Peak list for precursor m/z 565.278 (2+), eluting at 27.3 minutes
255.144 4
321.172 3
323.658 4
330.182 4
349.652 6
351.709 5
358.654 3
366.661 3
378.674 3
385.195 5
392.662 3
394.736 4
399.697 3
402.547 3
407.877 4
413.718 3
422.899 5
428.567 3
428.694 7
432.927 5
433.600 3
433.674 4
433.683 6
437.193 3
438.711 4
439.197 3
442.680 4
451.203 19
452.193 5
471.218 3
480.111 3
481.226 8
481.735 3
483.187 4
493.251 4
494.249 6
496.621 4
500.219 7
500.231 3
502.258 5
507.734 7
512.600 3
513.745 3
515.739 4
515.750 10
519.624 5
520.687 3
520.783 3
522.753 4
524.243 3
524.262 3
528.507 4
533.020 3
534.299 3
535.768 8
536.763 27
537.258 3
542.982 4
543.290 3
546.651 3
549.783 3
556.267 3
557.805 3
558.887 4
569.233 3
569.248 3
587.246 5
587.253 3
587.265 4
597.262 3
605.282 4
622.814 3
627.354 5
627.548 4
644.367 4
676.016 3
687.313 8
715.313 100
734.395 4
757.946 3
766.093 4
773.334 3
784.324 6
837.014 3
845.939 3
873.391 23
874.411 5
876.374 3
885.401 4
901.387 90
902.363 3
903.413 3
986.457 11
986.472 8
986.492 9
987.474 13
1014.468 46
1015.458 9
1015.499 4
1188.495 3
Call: RPMDSQWIP (99%)
PTMs: none
Chemical formula: C50H76N14O14S
Matched intensity: 42%
Cleavages seen: 7 of 8
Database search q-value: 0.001
Source protein: Signal transducer and activator of transcription 5B (Stat5b, P42232)
Residues: 774-782
Measured neutral mass: 1128.541 Da
Order taken from the database: R1-P2
Peak annotations: b6 715.313; b7 901.387; b8 1014.468; b7^2+ 451.203; b8^2+ 507.734; b6-17^2+ 349.652; b3 385.195; b5 587.265; b7-17^2+ 442.680; b4 500.231; y4 543.290; y7 876.374; prec-18^2+ 556.267; b5-18 569.248

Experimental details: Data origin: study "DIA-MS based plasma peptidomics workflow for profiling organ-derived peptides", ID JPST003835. The sample originates from Mus musculus. Experimental condition: material: muscle; extract: endogenous peptide extract. Which protease was used? None; the peptides were measured undigested. Which instrument? timsTOF HT.